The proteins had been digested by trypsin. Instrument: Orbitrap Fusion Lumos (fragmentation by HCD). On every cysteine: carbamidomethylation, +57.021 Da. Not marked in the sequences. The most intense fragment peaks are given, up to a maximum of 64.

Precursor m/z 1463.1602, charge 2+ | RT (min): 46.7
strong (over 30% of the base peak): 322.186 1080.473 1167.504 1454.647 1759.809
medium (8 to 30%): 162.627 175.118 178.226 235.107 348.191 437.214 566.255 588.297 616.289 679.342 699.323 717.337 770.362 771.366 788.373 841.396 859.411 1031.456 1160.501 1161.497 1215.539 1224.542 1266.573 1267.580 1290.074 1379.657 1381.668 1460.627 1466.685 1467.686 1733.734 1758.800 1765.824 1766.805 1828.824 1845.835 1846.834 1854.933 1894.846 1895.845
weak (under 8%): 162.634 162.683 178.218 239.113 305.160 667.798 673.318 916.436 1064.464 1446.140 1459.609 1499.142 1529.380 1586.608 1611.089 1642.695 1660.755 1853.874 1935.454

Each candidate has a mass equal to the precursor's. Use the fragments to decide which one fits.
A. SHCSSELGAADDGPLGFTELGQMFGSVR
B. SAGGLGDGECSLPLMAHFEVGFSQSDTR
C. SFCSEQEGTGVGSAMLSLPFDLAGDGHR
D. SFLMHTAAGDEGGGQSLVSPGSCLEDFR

D: SFLMHTAAGDEGGGQSLVSPGSCLEDFR.

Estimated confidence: confident, 99%
Fragment matches: y1 = 175.12 | b2 = 235.11 | internal HT = 239.11 | y2-NH3 = 305.16 | y2 = 322.19 | b3 = 348.19 | y3 = 437.21 | y4 = 566.26 | a5 = 588.30 | b5 = 616.29 | y5 = 679.34 | b6-H2O = 699.32 | b6 = 717.34 | b7-H2O = 770.36 | b7 = 788.37 | b8-H2O = 841.40 | b8 = 859.41 | b9 = 916.44 | b10 = 1031.46 | y9 = 1080.47 | b11 = 1160.50 | b11 isotope = 1161.50 | y10 = 1167.50 | y24-NH3^2 = 1215.54 | y11 = 1266.57 | y12 = 1379.66 | precursor-NH3^2 = 1454.65 | b15 = 1459.61 | y13 = 1466.69 | y13 isotope = 1467.69 | b18 = 1758.80 | b18 isotope = 1759.81 | y17 = 1765.82 | b19-NH3 = 1828.82 | b19 = 1845.84 | b19 isotope = 1846.83 | y18 = 1894.85